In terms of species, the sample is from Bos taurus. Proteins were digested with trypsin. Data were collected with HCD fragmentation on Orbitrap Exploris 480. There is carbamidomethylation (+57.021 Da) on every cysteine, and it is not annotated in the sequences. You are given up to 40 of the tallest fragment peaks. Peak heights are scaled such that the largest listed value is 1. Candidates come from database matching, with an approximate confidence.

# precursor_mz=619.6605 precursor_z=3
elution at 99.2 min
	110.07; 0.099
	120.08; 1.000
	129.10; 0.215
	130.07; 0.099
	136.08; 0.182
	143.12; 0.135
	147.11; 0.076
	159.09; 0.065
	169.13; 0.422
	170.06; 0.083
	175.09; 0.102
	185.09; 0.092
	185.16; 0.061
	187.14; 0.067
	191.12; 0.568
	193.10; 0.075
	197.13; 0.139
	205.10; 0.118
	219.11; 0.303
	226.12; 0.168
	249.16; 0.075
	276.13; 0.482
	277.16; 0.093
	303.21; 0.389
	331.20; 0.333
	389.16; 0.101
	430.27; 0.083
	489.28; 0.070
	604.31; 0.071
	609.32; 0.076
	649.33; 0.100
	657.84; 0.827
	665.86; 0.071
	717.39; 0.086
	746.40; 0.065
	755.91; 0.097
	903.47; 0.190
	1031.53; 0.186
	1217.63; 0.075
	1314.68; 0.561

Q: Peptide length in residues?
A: 17 residues in total.

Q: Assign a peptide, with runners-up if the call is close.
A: AFGAPVPSVQWLDREGK (confidence 99%)

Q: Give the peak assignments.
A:
m/z 147.11: y1
m/z 489.28: y4
m/z 604.31: y5
m/z 717.39: y6
m/z 903.47: y7
m/z 1031.53: y8
m/z 1217.63: y10
m/z 609.32: y10^2
m/z 1314.68: y11
m/z 657.84: y11^2
m/z 755.91: y13^2
m/z 219.11: b2
m/z 276.13: b3
m/z 129.10: y1-H2O
m/z 649.33: y11-NH3^2
m/z 191.12: a2
m/z 169.13: int PV-CO
m/z 185.09: int PS
m/z 197.13: int PV
m/z 205.10: int FG
m/z 226.12: int GAP
m/z 120.08: immonium F
m/z 159.09: immonium W